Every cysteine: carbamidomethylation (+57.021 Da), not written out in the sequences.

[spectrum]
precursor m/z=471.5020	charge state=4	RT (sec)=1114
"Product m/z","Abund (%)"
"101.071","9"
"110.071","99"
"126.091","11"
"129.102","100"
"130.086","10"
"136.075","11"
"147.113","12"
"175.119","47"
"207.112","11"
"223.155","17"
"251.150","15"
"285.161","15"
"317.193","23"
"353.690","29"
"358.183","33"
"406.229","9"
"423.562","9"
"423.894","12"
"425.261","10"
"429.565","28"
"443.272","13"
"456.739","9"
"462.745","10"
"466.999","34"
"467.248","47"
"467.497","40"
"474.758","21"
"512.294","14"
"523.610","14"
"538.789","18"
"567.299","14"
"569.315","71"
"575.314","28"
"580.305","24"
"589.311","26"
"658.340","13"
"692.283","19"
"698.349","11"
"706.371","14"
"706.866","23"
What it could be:
* RGGSLPSRHQTHGSHLR - 0.99
Elemental formula: C77H127N33O23
Monoisotopic mass: 1881.9783 Da
Matched intensity: 66%
Cleavages seen: 11 of 16
Protein: Basement membrane-specific heparan sulfate proteoglycan core protein (HSPG2, P98160)
Species: Homo sapiens
Order not fixed by the main ion series: R1-S4, S7-R8, H15-L16
Labelled peaks: imm. Q 101.071 | imm. H 110.071 | y1 175.119 | int(HL-CO) 223.155 | int(HL) 251.150 | y5^2 285.161 | y6^2 353.690 | b4 358.183 | b8^2 406.229 | y3 425.261 | parent-H2O^4 466.999 | parent-NH3^4 467.248 | parent-NH3^4 isotope 467.497 | b9^2 474.758 | y4 512.294 | b10^2 538.789 | y5 569.315 | b11-H2O^2 580.305 | b11^2 589.311 | y11^2 658.340 | y12-NH3^2 698.349 | y6 706.371 | y12^2 706.866

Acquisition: The sample is from Homo sapiens. For digestion, trypsin was used. Frag. method: HCD.